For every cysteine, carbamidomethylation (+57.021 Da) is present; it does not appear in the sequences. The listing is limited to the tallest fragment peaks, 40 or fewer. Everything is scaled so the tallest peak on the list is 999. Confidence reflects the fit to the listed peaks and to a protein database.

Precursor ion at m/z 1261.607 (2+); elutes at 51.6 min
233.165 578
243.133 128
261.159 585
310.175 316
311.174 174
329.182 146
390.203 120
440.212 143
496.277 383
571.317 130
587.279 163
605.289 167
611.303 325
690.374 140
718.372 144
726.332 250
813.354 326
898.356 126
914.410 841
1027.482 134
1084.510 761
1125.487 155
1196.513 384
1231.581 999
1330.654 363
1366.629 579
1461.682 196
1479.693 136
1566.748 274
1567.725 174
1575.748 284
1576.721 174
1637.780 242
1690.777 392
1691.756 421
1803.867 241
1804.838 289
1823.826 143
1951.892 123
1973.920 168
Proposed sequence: FLFYGAGEASIGIANLTCMAMER
ID confidence: 90%
Also possible: nothing close
Modified residues: only the fixed ones
Intensity explained: 31%
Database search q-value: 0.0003
Annotated peaks: b2 at 261.159, y12 at 1366.629, a2 at 233.165, y10 at 1196.513, y14 at 1566.748, y15 at 1637.780, y13-H2O at 1461.682, y9 at 1125.487, int(NLT) at 329.182, y17 at 1823.826, y13 at 1479.693, y7 at 898.356, y19 at 1951.892
Another precursor seems to contribute: FLESAGLIDNMVFGITSDDSVYK (2+), giving y2 at 310.175, b3 at 390.203, y4 at 496.277, b6 at 605.289, y5 at 611.303, b7 at 718.372, y6 at 726.332, y8 at 914.410, y10 at 1084.510, y11 at 1231.581, y12 at 1330.654

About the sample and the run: The sample originates from Trichuris suis. Enzyme: trypsin. Measured on Q Exactive.